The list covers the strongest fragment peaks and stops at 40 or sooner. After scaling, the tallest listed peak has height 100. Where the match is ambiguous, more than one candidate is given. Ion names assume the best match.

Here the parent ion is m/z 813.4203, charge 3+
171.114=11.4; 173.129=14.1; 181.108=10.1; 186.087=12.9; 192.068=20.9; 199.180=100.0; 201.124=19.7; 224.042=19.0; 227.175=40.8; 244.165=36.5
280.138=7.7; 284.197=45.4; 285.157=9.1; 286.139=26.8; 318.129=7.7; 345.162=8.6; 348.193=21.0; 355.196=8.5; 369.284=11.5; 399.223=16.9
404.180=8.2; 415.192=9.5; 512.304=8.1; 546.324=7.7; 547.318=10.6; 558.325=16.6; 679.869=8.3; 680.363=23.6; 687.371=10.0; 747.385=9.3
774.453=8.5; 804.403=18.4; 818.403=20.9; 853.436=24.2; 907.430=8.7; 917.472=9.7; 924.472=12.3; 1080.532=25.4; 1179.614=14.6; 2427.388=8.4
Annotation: 244.165 is y2 +PK; 558.325 is y5 +GKE; 687.371 is y6 +E; 818.403 is y7 +M; 917.472 is y8 +V; 1080.532 is y9 +Y; 1179.614 is y10 +V; 907.430 is y16^2; 227.175 is b2 +II; 284.197 is b3 +G; 512.304 is b5 +ID; 355.196 is y3-18; 199.180 is a2; 171.114 is int(IG); 286.139 is int(GID); 399.223 is int(IGID); 404.180 is int(TTNS)
Plausible peptides: {"IIGIDLGTTNSC[+71.0371]VYVMEGKEPK": "90%"}
From protein: Chaperone protein DnaK (dnaK, A0A2Z6AVA5)
Residues: 4-25
Protein's organism: Desulfovibrio ferrophilus

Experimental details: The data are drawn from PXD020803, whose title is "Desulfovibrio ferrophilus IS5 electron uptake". The sample analysed here came from Desulfovibrio ferrophilus. Digestion was done with trypsin. The mass spectrometer used for acquisition was Q Exactive HF.